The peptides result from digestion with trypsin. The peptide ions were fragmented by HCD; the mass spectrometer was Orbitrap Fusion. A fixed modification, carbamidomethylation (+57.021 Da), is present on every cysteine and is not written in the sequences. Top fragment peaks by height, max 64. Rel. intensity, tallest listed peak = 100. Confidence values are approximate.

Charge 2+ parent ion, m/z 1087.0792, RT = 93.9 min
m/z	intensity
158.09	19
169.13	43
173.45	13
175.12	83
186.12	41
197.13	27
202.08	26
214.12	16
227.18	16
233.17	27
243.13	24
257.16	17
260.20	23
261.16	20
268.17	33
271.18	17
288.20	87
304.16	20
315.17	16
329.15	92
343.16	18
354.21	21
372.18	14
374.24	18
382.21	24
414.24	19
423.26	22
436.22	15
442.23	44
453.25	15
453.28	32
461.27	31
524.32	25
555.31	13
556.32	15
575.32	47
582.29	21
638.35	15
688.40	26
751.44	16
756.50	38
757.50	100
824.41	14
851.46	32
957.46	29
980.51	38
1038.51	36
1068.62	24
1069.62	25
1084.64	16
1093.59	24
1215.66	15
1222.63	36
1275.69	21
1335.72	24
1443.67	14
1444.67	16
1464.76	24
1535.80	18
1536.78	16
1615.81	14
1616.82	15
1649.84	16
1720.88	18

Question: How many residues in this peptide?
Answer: The peptide has 20 residues.

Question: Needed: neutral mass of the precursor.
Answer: With 1.00728 as the proton mass, (m/z − 1.00728) × 2 = 2172.144 Da.

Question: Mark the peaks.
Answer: 260.20 = y2+; 374.24 = y3+; 461.27 = y4+; 575.32 = y5+; 688.40 = y6+; 851.46 = y7+; 980.51 = y8+; 1093.59 = y9+; 1222.63 = y10+; 1335.72 = y11+; 1464.76 = y12+; 1535.80 = y13+; 1649.84 = y14+; 1720.88 = y15+; 257.16 = b3+; 354.21 = b4+; 453.28 = b5+; 524.32 = b6+; 268.17 = PVA internal; 315.17 = LNS internal; 372.18 = EIE internal; 382.21 = PVAN internal; 453.25 = PVANA internal; 582.29 = PVANAE internal

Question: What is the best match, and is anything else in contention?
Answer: AGKPVANAEIEIEYLNSNIK (almost certain)

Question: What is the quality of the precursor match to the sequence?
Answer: The mass error is +0.6 ppm, as the calculated m/z is 1087.0786.

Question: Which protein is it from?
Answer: DUF4198 domain-containing protein (HMPREF0397_1623, D5REI8), residues 187 to 206.